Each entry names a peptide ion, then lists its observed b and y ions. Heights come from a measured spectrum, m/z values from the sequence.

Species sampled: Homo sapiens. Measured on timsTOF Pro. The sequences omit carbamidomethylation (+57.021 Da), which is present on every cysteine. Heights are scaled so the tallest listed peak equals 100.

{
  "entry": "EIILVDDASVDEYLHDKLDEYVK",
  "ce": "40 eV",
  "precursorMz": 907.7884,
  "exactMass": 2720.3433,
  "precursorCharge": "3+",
  "Mz": [243.134, 356.218, 469.302, 538.287, 568.370, 653.314, 766.398, 869.461, 926.952, 1009.520, 1019.984, 1077.497, 1127.031, 1183.573, 1240.116],
  "h": [89, 100, 77, 69, 92, 72, 66, 59, 65, 7, 73, 26, 70, 74, 68],
  "assignment": ["b2", "b3", "b4", "y4", "b5", "y5", "y6", "b8", "y15++", "y8", "y17++", "y18++", "y19++", "y20++", "y21++"]
}

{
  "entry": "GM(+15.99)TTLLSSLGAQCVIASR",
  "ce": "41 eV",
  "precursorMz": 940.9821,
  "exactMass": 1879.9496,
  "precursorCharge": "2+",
  "Mz": [205.064, 262.151, 306.112, 333.188, 407.159, 446.272, 520.244, 545.341, 633.328, 705.371, 720.360, 807.392, 833.430, 904.467, 920.476, 961.488, 977.497, 1048.534, 1074.572, 1161.604, 1176.593, 1248.636, 1336.624, 1361.721, 1474.805, 1548.776],
  "h": [65, 43, 34, 38, 21, 23, 35, 37, 100, 20, 38, 34, 58, 19, 26, 61, 42, 14, 38, 17, 14, 45, 29, 26, 20, 48],
  "assignment": ["b2", "y2", "b3", "y3", "b4", "y4", "b5", "y5", "b6", "y6", "b7", "b8", "y7", "y8", "b9", "y9", "b10", "b11", "y10", "y11", "b12", "y12", "b13", "y13", "y14", "b15"]
}

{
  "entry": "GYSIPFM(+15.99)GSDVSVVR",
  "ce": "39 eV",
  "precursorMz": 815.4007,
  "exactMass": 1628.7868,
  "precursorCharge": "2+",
  "Mz": [308.124, 460.288, 518.261, 761.415, 812.365, 818.437, 965.472, 1071.445, 1112.541, 1209.593],
  "h": [100, 72, 29, 30, 21, 59, 47, 16, 38, 50],
  "assignment": ["b3", "y4", "b5", "y7", "b7", "y8", "y9", "b10", "y10", "y11"]
}

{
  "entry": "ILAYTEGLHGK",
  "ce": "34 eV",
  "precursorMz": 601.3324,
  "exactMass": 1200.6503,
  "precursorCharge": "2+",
  "Mz": [227.175, 298.213, 511.299, 640.341, 741.389, 904.452, 975.489, 1088.573],
  "h": [29, 69, 18, 80, 100, 39, 49, 32],
  "assignment": ["b2", "b3", "y5", "y6", "y7", "y8", "y9", "y10"]
}

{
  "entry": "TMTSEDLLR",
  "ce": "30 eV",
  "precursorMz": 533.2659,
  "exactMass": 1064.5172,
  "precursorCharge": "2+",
  "Mz": [233.095, 288.203, 334.143, 401.287, 516.314, 645.357, 732.389, 833.436, 964.477],
  "h": [8, 7, 13, 17, 24, 18, 34, 100, 9],
  "assignment": ["b2", "y2", "b3", "y3", "y4", "y5", "y6", "y7", "y8"]
}

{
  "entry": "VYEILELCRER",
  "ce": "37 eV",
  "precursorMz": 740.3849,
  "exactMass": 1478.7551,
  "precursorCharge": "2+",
  "Mz": [263.139, 392.182, 460.263, 505.266, 620.293, 733.377, 747.392, 860.476, 975.504, 1088.588, 1176.608, 1217.631, 1380.694],
  "h": [23, 37, 41, 26, 33, 33, 100, 33, 65, 36, 3, 26, 23],
  "assignment": ["b2", "b3", "y3", "b4", "y4", "y5", "b6", "b7", "y7", "y8", "b9", "y9", "y10"]
}

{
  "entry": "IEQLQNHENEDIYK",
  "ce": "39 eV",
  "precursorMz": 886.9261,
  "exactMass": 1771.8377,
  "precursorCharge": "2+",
  "Mz": [371.193, 423.260, 484.277, 538.287, 612.335, 781.373, 863.437, 1161.517, 1350.592, 1402.660, 1463.676],
  "h": [65, 43, 100, 85, 24, 40, 55, 50, 59, 40, 41],
  "assignment": ["b3", "y3", "b4", "y4", "b5", "y6", "b7", "y9", "b11", "y11", "b12"]
}

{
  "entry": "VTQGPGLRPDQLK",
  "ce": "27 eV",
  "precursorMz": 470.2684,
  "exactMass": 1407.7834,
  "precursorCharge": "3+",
  "Mz": [260.197, 435.264, 463.775, 512.301, 540.812, 600.335, 604.841, 653.362, 655.365, 756.436, 869.520, 906.516, 926.542, 1023.595, 1080.616],
  "h": [44, 47, 58, 40, 100, 21, 41, 34, 33, 43, 20, 35, 31, 16, 27],
  "assignment": ["y2", "y7++", "y8++", "y9++", "y10++", "y5", "y11++", "b7", "y12++", "y6", "y7", "b9", "y8", "y9", "y10"]
}

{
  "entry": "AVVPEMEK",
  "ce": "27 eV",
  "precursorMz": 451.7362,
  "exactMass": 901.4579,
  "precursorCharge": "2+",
  "Mz": [276.155, 407.196, 536.238, 633.291, 732.360],
  "h": [17, 65, 50, 100, 60],
  "assignment": ["y2", "y3", "y4", "y5", "y6"]
}

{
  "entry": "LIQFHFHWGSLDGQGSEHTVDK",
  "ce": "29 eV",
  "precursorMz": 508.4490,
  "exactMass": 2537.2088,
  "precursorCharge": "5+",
  "Mz": [262.140, 355.234, 364.682, 408.198, 436.709, 462.248, 462.256, 502.302, 529.249, 555.288, 583.798, 599.315, 728.357, 741.370, 786.430, 808.371, 815.389, 872.411, 876.900, 923.489, 1172.518],
  "h": [66, 47, 52, 60, 81, 47, 16, 37, 64, 58, 73, 100, 11, 56, 25, 56, 41, 51, 45, 19, 14],
  "assignment": ["y2", "b3", "y6++", "y7++", "y8++", "b7++", "y4", "b4", "y10++", "b8++", "b9++", "y5", "y6", "b12++", "b6", "y15++", "y7", "y8", "y16++", "b7", "y11"]
}

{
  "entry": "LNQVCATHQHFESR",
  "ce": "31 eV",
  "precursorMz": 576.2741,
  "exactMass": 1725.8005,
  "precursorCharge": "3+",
  "Mz": [262.151, 455.261, 470.723, 538.262, 556.765, 636.781, 675.321, 686.315, 733.336, 750.344, 803.379, 807.366, 940.438, 1272.554],
  "h": [69, 11, 52, 48, 51, 100, 28, 94, 41, 44, 27, 65, 36, 4],
  "assignment": ["y2", "b4", "y7++", "y4", "y9++", "y10++", "y5", "y11++", "b12++", "y12++", "y6", "y13++", "y7", "y10"]
}

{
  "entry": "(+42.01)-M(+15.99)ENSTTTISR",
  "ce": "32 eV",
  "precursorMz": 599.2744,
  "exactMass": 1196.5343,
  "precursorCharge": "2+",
  "Mz": [476.283, 520.171, 577.330, 678.378, 765.410, 879.453, 1008.496],
  "h": [75, 62, 81, 52, 100, 61, 12],
  "assignment": ["y4", "b4", "y5", "y6", "y7", "y8", "y9"]
}